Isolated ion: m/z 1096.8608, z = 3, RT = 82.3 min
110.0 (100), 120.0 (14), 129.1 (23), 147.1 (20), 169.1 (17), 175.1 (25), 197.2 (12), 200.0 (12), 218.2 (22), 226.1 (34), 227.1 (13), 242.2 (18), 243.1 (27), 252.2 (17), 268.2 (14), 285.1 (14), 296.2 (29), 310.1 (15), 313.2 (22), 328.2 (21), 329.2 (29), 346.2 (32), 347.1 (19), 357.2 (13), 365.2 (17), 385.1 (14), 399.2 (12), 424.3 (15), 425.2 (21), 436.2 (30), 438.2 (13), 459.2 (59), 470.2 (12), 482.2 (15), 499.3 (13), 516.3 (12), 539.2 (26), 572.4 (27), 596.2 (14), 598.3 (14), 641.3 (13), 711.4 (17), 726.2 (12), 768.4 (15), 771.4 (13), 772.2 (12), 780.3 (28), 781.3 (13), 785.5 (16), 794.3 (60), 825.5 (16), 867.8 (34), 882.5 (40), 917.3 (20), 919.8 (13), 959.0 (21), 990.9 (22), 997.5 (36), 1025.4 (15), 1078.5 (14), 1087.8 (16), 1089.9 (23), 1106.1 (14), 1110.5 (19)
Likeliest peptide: [Gln->pyro-Glu]-QALENGDEEHGTSVHFVTDELDGGPVILQAK
Assignment confidence: 0.99
PTMs: cyclisation to pyroglutamate on the N-terminus
Intensity explained: 54%
Bond coverage: 18 of 30
Residues whose order the peaks leave open: Q1-L3, E8-H15, V17-D19, P25-V26
Fragment matches: 110.0 (Imm-H), 120.0 (Imm-F), 129.1 (y(1)-H2O), 147.1 (y(1)), 218.2 (y(2)), 268.2 (a(3)), 296.2 (b(3)), 328.2 (y(3)-H2O), 346.2 (y(3)), 425.2 (b(4)), 459.2 (y(4)), 499.3 (y(10)++), 539.2 (b(5)), 572.4 (y(5)), 596.2 (b(6)), 711.4 (b(7)), 768.4 (y(7)), 785.5 (b(15)-H2O++), 794.3 (b(15)++), 825.5 (y(8)), 867.8 (b(16)++), 882.5 (y(9)), 959.0 (b(18)-H2O++), 997.5 (y(10)), 1025.4 (b(19)++), 1078.5 (a(10)), 1089.9 (b(20)++)

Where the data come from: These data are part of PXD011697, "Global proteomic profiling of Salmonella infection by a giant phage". The biological material was derived from Salmonella phage SPN3US. Protease: trypsin. MS instrument: Orbitrap Fusion Lumos. MS2 resolution: low (0.5 m/z tolerance).